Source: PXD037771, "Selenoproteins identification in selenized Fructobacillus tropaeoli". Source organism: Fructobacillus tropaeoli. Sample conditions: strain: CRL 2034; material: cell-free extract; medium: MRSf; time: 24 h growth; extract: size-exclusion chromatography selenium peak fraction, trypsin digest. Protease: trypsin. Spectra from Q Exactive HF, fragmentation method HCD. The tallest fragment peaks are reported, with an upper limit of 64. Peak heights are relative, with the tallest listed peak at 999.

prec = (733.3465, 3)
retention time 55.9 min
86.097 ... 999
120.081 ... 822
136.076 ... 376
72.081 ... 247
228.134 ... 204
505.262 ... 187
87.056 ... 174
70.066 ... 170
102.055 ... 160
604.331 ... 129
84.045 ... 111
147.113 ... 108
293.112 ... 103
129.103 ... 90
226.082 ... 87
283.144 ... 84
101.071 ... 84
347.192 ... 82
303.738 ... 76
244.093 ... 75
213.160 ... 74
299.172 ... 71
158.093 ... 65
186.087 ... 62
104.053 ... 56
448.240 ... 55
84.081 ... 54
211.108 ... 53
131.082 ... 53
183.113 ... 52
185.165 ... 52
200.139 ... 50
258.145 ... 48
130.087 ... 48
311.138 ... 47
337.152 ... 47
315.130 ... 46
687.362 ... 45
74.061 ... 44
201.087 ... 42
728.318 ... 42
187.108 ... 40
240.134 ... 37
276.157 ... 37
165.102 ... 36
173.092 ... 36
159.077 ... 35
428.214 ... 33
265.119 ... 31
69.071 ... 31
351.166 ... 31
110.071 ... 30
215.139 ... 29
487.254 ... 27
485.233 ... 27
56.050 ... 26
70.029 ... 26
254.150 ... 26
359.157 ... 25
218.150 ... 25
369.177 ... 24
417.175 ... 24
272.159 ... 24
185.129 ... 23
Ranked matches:
1. LNAEENGIENAFYEVGTAEK | 99%
Mods: none | Elemental formula: C95H144N24O36 | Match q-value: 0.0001 | Residues whose order the peaks leave open: L1-N2, E5-G7, I8-E14
Identified fragments:
immonium V	72.081
y1 2+	74.061
immonium E-H2O	84.045
immonium K-NH3	84.081
immonium L/I	86.097
immonium N	87.056
immonium E	102.055
immonium F	120.081
y1-H2O	129.103
y1-NH3	130.087
internal-GT-CO	131.082
immonium Y	136.076
y1	147.113
internal-NA-CO	158.093
internal-GT	159.077
internal-TA	173.092
internal-NA	186.087
a2	200.139
internal-AE	201.087
b2-NH3	211.108
internal-EN-H2O	226.082
b2	228.134
internal-EN	244.093
y2-H2O	258.145
internal-YE-CO	265.119
y2	276.157
internal-FY-CO	283.144
internal-YE	293.112
b3	299.172
internal-FY	311.138
internal-NAE	315.130
y3	347.192
internal-GTAE	359.157
b4	428.214
y4	448.240
y5-H2O	487.254
y5	505.262
y6	604.331
b7	728.318